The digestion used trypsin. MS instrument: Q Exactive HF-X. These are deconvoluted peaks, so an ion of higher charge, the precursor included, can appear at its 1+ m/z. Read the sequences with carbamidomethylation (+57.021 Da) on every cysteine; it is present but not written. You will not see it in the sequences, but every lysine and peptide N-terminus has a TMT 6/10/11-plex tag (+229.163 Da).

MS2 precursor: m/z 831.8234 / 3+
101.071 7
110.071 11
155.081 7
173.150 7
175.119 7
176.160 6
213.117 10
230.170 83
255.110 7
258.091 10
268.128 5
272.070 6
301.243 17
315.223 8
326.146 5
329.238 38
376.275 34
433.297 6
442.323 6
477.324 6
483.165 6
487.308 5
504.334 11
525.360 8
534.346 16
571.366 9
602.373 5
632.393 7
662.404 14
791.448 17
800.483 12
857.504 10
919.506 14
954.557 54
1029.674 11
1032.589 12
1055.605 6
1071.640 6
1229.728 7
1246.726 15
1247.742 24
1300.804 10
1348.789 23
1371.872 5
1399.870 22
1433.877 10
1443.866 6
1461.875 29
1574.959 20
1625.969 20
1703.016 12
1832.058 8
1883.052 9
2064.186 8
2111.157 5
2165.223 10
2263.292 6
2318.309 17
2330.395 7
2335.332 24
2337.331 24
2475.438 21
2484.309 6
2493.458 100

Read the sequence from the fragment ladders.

Since the precursor at m/z 831.8234 has charge 3+, its neutral mass is 2492.448 Da.

The y ladder begins at 19.018 (water plus a proton) and is read from the C-terminus:
y1 376.275: +357.257 = K(+229.16)
y2 477.324: +101.049 = T
y3 534.346: +57.022 = G
y4 662.404: +128.058 = Q
y5 791.448: +129.044 = E
y6 919.506: +128.058 = Q
y7 1032.589: +113.083 = L/I
y9 1246.726: +214.137 = possibly L/I + T
y? 2165.223: +918.497 = residues not identified by this step
Difference between MH+ and the last y ion: 328.23 = V with the terminal +229.16

b series, N-terminal end first, starting from the mass of a proton (1.007):
b1 329.238: +328.231 = V with the terminal +229.16
b2 442.323: +113.085 = L/I
b3 571.366: +129.043 = E
b5 1029.674: +458.308 = possibly K(+229.16) + T
b? 1247.742: +218.068 = possibly A + M(+15.99), or M + S
b? 1348.789: +101.047 = T
b? 1461.875: +113.086 = L/I
b? 1574.959: +113.084 = L/I
b? 1703.016: +128.057 = Q
b? 1832.058: +129.042 = E

Sequence with mass gaps: VLE<gap 458.308><gap 218.068>TLLQEQGTK. Read L as L or I.

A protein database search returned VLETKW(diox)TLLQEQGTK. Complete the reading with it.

The gap of 458.308 is TK(tmt), calculated 458.306.
The gap of 218.068 is W(diox), calculated 218.069.
Calculated mass 2492.446 Da; observed 2492.448 Da.

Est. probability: 0.90
Identified fragments:
- 101.071: Q immonium
- 230.170: cleaved tag
- 301.243: a1+
- 329.238: b1+
- 376.275: y1+
- 442.323: b2+
- 477.324: y2+
- 534.346: y3+
- 571.366: b3+
- 662.404: y4+
- 791.448: y5+
- 919.506: y6+
- 1029.674: b5+
- 1032.589: y7+
- 1229.728: b6-H2O+
- 1246.726: y9+
- 1247.742: b6+
- 1348.789: b7+
- 1433.877: a8+
- 1443.866: b8-H2O+
- 1461.875: b8+
- 1574.959: b9+
- 1703.016: b10+
- 1832.058: b11+
- 2165.223: y14+
- 2493.458: p+